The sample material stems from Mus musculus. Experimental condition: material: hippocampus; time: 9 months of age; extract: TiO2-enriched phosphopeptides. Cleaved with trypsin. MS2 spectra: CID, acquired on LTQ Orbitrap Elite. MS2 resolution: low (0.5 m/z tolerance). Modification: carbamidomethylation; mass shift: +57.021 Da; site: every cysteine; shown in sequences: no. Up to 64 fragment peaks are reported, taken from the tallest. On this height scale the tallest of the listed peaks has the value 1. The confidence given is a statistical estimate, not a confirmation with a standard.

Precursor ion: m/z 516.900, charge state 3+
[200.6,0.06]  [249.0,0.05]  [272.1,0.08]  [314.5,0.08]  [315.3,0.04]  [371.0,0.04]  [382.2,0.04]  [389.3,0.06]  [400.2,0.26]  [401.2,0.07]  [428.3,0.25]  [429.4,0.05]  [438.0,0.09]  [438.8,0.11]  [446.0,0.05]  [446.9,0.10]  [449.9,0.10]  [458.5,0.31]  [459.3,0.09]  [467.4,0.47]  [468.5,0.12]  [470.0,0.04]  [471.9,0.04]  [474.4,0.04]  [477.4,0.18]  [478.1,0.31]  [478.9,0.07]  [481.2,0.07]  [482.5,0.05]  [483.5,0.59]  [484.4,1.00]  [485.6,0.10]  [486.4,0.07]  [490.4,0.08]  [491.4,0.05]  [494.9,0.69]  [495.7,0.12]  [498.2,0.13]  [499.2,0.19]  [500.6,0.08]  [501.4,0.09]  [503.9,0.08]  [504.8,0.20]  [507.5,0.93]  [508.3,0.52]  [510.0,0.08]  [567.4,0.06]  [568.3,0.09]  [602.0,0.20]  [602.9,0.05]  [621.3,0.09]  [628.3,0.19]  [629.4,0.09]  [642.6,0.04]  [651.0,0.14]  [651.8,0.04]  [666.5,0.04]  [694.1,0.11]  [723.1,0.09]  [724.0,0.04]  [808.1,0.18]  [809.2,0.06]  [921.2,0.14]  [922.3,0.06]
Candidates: {"[Gln->pyro-Glu]-QHS[Phospho]YDNILDKPR": 0.95, "[Gln->pyro-Glu]-QHSY[Phospho]DNILDKPR": 0.05}
Same sequence; the site is what is uncertain.
Mods: cyclisation to pyroglutamate on the N-terminus and phosphorylation on S3
Chemical formula: C64H98N19O24P
Calculated mass: 1547.6770 Da
Organism: Mus musculus
Residues whose order the peaks leave open: Q1-H2, Y4-D5, L8-D9, P11-R12
Fragment assignments, assuming the first:
ion	m/z
y3++	200.6
b2	249.0
y2	272.1
y3-H2O	382.2
y3	400.2
y3 isotope	401.2
y7++	428.3
b4-H3PO4	481.2
precursor-H3PO4+++	484.4
y4-NH3	498.2
y9++	567.4
y10-H3PO4++	602.0
y5	628.3
y5 isotope	629.4
y10++	651.0
b5	694.1
b6	808.1
b6 isotope	809.2
b7	921.2
b7 isotope	922.3